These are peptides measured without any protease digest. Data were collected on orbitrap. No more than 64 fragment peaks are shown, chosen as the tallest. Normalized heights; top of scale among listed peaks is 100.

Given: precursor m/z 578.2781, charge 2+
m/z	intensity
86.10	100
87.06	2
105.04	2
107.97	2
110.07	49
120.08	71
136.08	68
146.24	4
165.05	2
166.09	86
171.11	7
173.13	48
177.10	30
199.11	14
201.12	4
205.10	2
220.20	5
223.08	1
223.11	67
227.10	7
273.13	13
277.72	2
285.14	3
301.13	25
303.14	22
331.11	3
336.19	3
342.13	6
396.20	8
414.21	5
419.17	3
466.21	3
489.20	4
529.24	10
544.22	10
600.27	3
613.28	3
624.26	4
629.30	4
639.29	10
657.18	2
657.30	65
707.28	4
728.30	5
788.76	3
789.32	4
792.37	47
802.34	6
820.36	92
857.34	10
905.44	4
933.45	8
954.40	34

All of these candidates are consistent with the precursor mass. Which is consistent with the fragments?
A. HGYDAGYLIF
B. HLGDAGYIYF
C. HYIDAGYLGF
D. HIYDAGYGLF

Best fit: C

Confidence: firm
Peak assignments: 86.10: imm. L/I | 820.36: b7 | 166.09: y1 | 120.08: imm. F | 136.08: imm. Y | 223.11: y2 | 657.30: b6 | 110.07: imm. H | 792.37: a7 | 301.13: b2 | 273.13: a2 | 639.29: b6-H2O | 529.24: b4 | 933.45: b8 | 396.20: b3-H2O | 171.11: internal LG | 802.34: b7-H2O | 414.21: b3 | 629.30: a6 | 600.27: b5 | 336.19: y3 | 205.10: y2-H2O